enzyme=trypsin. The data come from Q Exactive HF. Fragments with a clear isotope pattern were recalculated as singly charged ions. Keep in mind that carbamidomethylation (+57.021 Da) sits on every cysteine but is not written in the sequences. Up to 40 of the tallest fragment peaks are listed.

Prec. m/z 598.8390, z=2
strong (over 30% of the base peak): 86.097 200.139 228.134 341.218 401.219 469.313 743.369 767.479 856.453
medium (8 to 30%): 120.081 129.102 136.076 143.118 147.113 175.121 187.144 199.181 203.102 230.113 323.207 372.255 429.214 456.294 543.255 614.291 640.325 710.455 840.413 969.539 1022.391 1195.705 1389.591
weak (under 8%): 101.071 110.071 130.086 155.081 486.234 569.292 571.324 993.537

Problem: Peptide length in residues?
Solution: 11 residues.

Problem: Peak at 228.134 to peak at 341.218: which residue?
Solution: The interval measures 113.084 and matches leucine or isoleucine (L/I), residue mass 113.084.

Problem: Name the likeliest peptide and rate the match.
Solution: NLIIGDDAPLR (99%)

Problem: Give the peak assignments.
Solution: immonium L/I (86.097) | y1 (175.121) | a2 (200.139) | b2 (228.134) | b3-H2O (323.207) | b3 (341.218) | y4 (456.294) | y5 (571.324) | y7 (743.369) | y8 (856.453) | y9 (969.539)

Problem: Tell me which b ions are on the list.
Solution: b2 and b3.

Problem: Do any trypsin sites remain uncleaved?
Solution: None.